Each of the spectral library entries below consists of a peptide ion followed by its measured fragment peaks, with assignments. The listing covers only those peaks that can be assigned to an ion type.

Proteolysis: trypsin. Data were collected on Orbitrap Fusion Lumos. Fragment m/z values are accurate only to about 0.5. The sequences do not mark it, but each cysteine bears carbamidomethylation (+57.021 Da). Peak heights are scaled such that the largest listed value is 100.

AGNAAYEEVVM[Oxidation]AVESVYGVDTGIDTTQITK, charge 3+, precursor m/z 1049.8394
314.12 12 b4+
385.23 11 b5+
576.57 46 b11++
590.40 11 y5+
612.03 31 b12++
646.49 11 y12++
661.50 16 b13++
677.39 14 b7+
691.45 27 y6+
756.41 13 y14++
760.48 16 b15-H2O++
769.40 13 b15++
789.39 13 b8-NH3+ or y7-NH3+
806.44 55 y7+
905.48 30 b9+
919.53 19 y8+
976.59 58 y9+
1004.47 30 b10+
1077.62 42 y10+
1134.62 13 b11-NH3+
1151.57 34 b11+
1174.69 19 y11-H2O+
1192.59 71 y11+
1204.56 11 b12-H2O+
1222.65 62 b12+
1291.76 25 y12+
1321.72 24 b13+
1348.74 100 y13+
1493.81 18 y14-H2O+
1511.84 80 y14+
1519.74 21 b15-H2O+
ID confidence: almost certain

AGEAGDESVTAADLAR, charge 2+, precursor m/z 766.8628
175.27 4 y1+
258.15 20 b3+
301.20 4 a4+
329.19 6 b4+
359.31 13 y3+
474.33 8 y4+
483.26 8 b6-H2O+
501.27 6 b6+
545.34 16 y5+
612.27 5 b7-H2O+
616.40 23 y6+
630.29 17 b7+
717.43 75 y7+
731.48 17 y15++
757.72 8 p-H2O++
816.49 39 y8+
885.55 4 y9-H2O+
903.54 75 y9+
1014.59 11 y10-H2O+
1032.59 50 y10+
1059.53 5 b12+
1147.58 37 y11+
1186.60 7 y12-H2O+
1204.62 100 y12+
1275.64 32 y13+
1330.63 5 a15+
ID confidence: almost certain

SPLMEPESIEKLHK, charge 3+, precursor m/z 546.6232
157.11 18 a2+
185.18 22 b2+
298.28 17 b3+
517.96 100 y13+++
525.44 13 y4+
558.25 23 b5+
596.58 69 y10-H2O++
605.35 18 y10++
654.45 37 y5+
671.08 100 y11++
727.64 93 y12++
784.51 19 b7+
854.56 34 y7+
983.64 13 y8+
1080.60 68 y9+
1209.71 13 y10+
ID confidence: almost certain

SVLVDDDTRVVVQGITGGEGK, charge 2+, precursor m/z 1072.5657
159.16 11 a2+
187.17 20 b2+
204.19 25 y2+
300.29 30 b3+
315.27 10 y3-H2O+
390.34 20 y4+
447.30 46 y5+
530.37 12 y6-H2O+
548.39 77 y6+
661.48 13 y7+
701.14 57 y14++
718.48 49 y8+
742.73 13 b14++
758.50 23 y15++
816.29 41 y16++
829.49 31 y9-NH3+
846.52 32 y9+
873.71 14 y17++
923.26 29 y18++
945.62 44 y10+
970.67 13 y19-H2O++
979.89 48 y19++
1001.59 22 b9+
1044.68 20 y11+
1063.90 67 p-H2O++
1083.66 11 b10-NH3+
1100.65 23 b10+
1143.69 18 y12+
1171.74 25 a11+
1199.68 75 b11+
1281.78 12 b12-NH3+ or y13-H2O+
1298.78 100 b12+
1382.84 15 y14-H2O+
1398.83 24 a13+
1400.88 53 y14+
1426.83 80 b13+
1483.81 55 b14+
1515.86 19 y15+
1596.89 89 b15+
1630.90 33 y16+
1669.93 26 a16+
1679.94 15 b16-H2O+
1697.92 47 b16+
1727.93 22 y17-H2O+
1745.89 67 y17+
1754.99 33 b17+
1812.02 27 b18+
1844.98 36 y18+
1913.05 19 a19+
1941.03 61 b19+
1958.04 13 y19+
1998.01 13 b20+
ID confidence: almost certain